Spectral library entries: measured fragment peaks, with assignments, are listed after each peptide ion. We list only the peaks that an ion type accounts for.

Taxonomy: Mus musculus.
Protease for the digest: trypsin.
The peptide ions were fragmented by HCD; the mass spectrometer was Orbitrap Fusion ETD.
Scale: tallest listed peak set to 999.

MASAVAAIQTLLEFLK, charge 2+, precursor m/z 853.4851
120.081|924 F immonium
129.102|155 y1-H2O+
147.113|295 y1+
203.085|307 b2+
212.104|155 int. ASA-H2O
230.114|237 int. ASA
242.150|278 int. AVA
260.198|233 y2+
272.107|290 b3-H2O+
290.116|227 b3+
329.182|216 int. ASAV
343.146|382 b4-H2O+
361.155|233 b4+
407.269|248 y3+
442.220|189 b5-H2O+
536.306|252 y4+
649.395|285 y5+
863.535|253 y7+
991.584|497 y8+
1104.668|500 y9+
1175.705|784 y10+
1246.749|999 y11+
1345.834|233 y12+
1346.834|241 y12+ iso1
1416.858|163 y13+
Estimated probability: 99%

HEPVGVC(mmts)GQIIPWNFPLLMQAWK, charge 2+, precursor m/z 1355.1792
120.081|186 F immonium
147.112|137 y1+
249.098|142 b2-H2O+
267.109|443 b2+
333.193|145 y2+
353.217|149 int. PVGV
398.182|214 int. PWN
463.228|168 b4+
619.317|229 b6+
663.329|232 y5+
953.399|307 b9+
986.544|483 y8+
1133.622|168 y9+
1179.568|999 b11+
1247.663|167 y10+
1530.795|909 y12+
Estimated probability: 99%

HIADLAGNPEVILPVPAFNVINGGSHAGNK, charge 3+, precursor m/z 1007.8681
120.080|65 F immonium
169.097|72 int. PA
169.133|123 int. PV-CO
197.128|64 int. PV
223.155|128 a2+
227.102|231 int. PE
251.150|113 b2+
326.171|151 int. PEV
430.208|126 int. PAFN
437.215|84 b4+
445.231|83 b9++
501.240|123 b10-NH3++
509.752|376 b10++
529.278|127 int. PAFNV
550.296|87 b5+
550.774|83 b11-NH3++
559.287|457 b11++
615.828|116 b12++
621.337|169 b6+
678.354|123 b7+
727.350|171 y8+
733.366|102 y15-NH3++
741.878|452 y15++
764.411|77 a8+
775.380|86 b8-NH3+
792.401|999 b8+
839.936|81 y17++
840.438|95 y17++ iso1
841.394|296 y9+
954.478|360 y10+
990.504|243 a10+
1018.497|541 b10+
1053.543|104 y11+
1117.566|762 b11+
1167.586|171 y12+
1230.650|478 b12+
1343.734|378 b13+
1465.727|119 y15-NH3+
1482.748|676 y15+
1539.857|155 b15+
1661.846|91 y17-NH3+
1678.871|592 y17+
Estimated probability: 99%